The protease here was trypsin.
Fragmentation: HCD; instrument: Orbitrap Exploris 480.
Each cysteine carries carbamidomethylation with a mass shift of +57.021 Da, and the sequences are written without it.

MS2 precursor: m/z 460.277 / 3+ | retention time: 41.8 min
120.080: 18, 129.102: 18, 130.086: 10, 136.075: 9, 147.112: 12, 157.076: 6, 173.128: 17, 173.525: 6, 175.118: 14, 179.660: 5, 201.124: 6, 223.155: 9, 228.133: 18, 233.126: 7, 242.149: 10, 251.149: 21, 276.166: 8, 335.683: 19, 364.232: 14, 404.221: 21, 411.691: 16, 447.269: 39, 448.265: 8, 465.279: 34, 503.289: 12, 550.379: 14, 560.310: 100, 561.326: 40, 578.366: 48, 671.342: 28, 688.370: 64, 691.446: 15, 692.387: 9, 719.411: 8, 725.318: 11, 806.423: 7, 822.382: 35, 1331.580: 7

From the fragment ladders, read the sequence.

In neutral form, the 3+ precursor at m/z 460.277 has a mass of 1377.809 Da.

y series from the C-terminal end, starting value H2O + H+ (19.018):
y1 175.118: +156.100 = R
y2 276.166: +101.048 = T
y3 404.221: +128.055 = Q
y4 503.289: +99.068 = V
y5 560.310: +57.021 = G
y6 688.370: +128.060 = Q
Spacing between the final y ion and MH+: 690.45 = a gap, left open

Here is the b series, read from the N-terminus and starting from a proton (1.007):
b2 251.149: +250.142 = a gap, perhaps H + L/I
b3 364.232: +113.083 = L/I
b4 465.279: +101.047 = T
b5 578.366: +113.087 = L/I
b6 691.446: +113.080 = L/I

Putting the steps together: [gap 250.142]LTLLQGVQTR. This is not a full sequence. Read L as L or I.

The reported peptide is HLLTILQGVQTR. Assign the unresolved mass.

250.142 = HL (calculated 250.143)
The peptide's calculated mass is 1377.809 Da.

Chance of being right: 99%
Assignments:
y_5: 560.310
y_6: 688.370
b_5: 578.366
b_4-H2O: 447.269
b_4: 465.279
y_6-NH3: 671.342
b_2: 251.149
y_3: 404.221
y_6-H2O++: 335.683
internal VQ: 228.133
b_6: 691.446
y_1: 175.118
b_3: 364.232
y_4: 503.289
internal LQ: 242.149
a_2: 223.155
y_2: 276.166